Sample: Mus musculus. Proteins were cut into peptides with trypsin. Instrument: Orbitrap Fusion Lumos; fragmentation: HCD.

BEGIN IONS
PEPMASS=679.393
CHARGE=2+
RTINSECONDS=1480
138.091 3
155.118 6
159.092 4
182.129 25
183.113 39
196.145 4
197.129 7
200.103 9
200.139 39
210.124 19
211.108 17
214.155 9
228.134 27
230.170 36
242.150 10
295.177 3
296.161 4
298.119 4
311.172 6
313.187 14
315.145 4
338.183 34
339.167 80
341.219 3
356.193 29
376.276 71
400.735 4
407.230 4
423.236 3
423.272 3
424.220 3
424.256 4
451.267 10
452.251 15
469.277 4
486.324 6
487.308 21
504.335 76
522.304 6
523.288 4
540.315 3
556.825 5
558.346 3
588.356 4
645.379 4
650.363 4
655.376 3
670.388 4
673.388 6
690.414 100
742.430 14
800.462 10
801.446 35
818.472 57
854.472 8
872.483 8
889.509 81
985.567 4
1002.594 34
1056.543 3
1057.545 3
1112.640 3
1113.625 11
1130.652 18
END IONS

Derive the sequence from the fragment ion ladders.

The precursor at m/z 679.393 with charge 2+ has a neutral mass of 1356.771 Da.

y series, C-terminal residue first, counted from water plus a proton (19.018):
y1 376.276: +357.258 = K(+229.16)
y2 504.335: +128.059 = Q
y3 690.414: +186.079 = W
y4 818.472: +128.058 = Q
y5 889.509: +71.037 = A
y6 1002.594: +113.085 = L/I
y7 1130.652: +128.058 = Q
From the last y ion up to MH+: 227.13 = perhaps A + R, or L/I + N, or Q + V (order unknown)

b series, N-terminal residue first, counted from a proton (1.007):
b2 228.134: +227.127 = perhaps A + R, or L/I + N, or Q + V (order unknown)
b3 356.193: +128.059 = Q
b4 469.277: +113.084 = L/I
b5 540.315: +71.038 = A

Putting the steps together: (227.127 Da)QLAQWQK[TMT6plex]. This is not a full sequence. Any L could be I.

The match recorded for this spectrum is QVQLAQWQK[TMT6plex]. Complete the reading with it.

227.127 Da is QV, whose residues add up to 227.127.
Calculated mass 1356.772 Da; observed 1356.771 Da.

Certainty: very high
Ions assigned: 159.09 = immonium W; 200.10 = internal AQ; 200.14 = a2; 210.12 = b2-H2O; 211.11 = b2-NH3; 214.16 = internal QL-CO; 228.13 = b2; 230.17 = intact tag; 242.15 = internal QL; 313.19 = internal QLA; 315.15 = internal QW; 338.18 = b3-H2O; 339.17 = b3-NH3; 341.22 = internal VQL; 356.19 = b3; 376.28 = y1; 451.27 = b4-H2O; 452.25 = b4-NH3; 469.28 = b4; 486.32 = y2-H2O; 487.31 = y2-NH3; 504.34 = y2; 522.30 = b5-H2O; 523.29 = b5-NH3; 540.32 = b5; 650.36 = b6-H2O; 670.39 = parent-H2O^2+; 673.39 = y3-NH3; 690.41 = y3; 800.46 = y4-H2O; 801.45 = y4-NH3; 818.47 = y4; 872.48 = y5-NH3; 889.51 = y5; 985.57 = y6-NH3; 1002.59 = y6; 1113.63 = y7-NH3; 1130.65 = y7